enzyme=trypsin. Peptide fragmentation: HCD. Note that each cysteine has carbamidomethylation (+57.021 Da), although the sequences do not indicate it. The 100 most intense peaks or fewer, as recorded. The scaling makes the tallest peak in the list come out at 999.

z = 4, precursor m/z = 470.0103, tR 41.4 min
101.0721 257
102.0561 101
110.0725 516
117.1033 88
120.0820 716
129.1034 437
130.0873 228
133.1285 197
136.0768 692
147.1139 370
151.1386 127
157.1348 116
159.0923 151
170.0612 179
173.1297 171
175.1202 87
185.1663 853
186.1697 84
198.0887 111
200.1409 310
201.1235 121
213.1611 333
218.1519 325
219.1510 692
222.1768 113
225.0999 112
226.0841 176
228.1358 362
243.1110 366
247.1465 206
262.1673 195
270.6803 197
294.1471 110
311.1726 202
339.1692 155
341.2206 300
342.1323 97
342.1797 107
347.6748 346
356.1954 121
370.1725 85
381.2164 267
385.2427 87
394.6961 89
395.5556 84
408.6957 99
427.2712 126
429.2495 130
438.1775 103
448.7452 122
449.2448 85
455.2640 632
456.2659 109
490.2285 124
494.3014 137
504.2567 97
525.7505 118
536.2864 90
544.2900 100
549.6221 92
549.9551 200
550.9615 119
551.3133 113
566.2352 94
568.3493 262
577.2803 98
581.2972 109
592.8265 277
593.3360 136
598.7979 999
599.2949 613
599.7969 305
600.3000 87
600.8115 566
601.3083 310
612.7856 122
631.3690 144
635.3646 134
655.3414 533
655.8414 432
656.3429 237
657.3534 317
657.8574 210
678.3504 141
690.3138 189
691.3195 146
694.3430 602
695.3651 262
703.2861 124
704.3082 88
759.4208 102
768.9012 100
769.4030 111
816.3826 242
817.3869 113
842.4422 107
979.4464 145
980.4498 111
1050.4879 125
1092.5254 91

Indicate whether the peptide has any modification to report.
No, none to report.

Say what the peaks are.
immonium Q	101.0721
immonium E	102.0561
immonium H	110.0725
y1-18	129.1034
y1-17	130.0873
immonium Y	136.0768
y1	147.1139
a2	185.1663
a2 isotope	186.1697
y2-18	200.1409
y2-17	201.1235
b2	213.1611
y2	218.1519
b3	341.2206
internal-VQN	342.1797
internal-QNI	356.1954
y3	381.2164
a4	427.2712
internal-GNEH	438.1775
y7^2+	448.7452
y7^2+ isotope	449.2448
b4	455.2640
b4 isotope	456.2659
y4	494.3014
y8-18^2+	504.2567
b5	568.3493
y10^2+	598.7979
y10^2+ isotope	599.2949
y10^2+ 2nd isotope	599.7969
y10^2+ 3rd isotope	600.3000
y11^2+	655.3414
y11^2+ isotope	655.8414
y11^2+ 2nd isotope	656.3429
y6	759.4208
y13^2+	768.9012
y13^2+ isotope	769.4030

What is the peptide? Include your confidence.
1. IVQNILGNEHQHLYAK | almost certain

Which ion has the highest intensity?
Ion y10^2+ is the peak at m/z 598.7979: the last 10 residues (GNEHQHLYAK), charge 2+.

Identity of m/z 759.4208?
The ion observed at m/z 759.4208 is y6. It represents the last 6 residues (QHLYAK), charge 1+.

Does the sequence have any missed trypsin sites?
No.

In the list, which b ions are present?
b2, b3, b4 and b5.